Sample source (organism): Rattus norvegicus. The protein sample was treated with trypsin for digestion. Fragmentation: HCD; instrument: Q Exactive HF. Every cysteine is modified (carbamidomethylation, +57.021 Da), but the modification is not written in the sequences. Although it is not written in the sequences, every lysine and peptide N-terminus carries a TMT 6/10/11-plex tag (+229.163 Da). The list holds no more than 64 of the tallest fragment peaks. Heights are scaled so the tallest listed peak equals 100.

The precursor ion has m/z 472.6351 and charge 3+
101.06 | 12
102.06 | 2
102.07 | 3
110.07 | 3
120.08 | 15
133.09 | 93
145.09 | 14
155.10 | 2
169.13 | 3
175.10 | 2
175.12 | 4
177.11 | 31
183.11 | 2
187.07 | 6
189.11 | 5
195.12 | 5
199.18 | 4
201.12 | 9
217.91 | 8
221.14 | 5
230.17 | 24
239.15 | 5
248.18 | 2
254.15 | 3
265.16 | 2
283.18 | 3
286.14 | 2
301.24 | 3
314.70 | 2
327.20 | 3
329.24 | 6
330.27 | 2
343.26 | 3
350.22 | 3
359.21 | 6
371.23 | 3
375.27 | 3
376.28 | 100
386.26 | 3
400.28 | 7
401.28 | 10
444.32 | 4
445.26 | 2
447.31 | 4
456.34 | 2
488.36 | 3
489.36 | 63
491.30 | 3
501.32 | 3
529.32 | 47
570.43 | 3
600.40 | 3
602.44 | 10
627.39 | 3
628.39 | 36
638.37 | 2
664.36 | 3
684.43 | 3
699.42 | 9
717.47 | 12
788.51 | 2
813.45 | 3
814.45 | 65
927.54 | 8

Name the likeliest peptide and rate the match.
  VAEVADLLK (confidence 99%)

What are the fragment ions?
102.06 is E immonium, 187.07 is int(AD), 230.17 is whole tag, 286.14 is int(VAD), 301.24 is a1, 329.24 is b1, 376.28 is y1, 400.28 is b2, 489.36 is y2, 501.32 is a3, 529.32 is b3, 600.40 is a4, 602.44 is y3, 628.39 is b4, 699.42 is b5, 717.47 is y4, 788.51 is y5, 814.45 is b6, 927.54 is b7

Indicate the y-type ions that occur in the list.
y1, y2, y3, y4 and y5.

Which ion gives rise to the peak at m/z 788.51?
The ion y5 accounts for m/z 788.51: the last 5 residues (ADLLK), charge 1+.

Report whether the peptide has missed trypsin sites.
No missed cleavages.

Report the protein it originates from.
DNA mismatch repair protein (Msh6, D4A0U9), residues 885 to 893.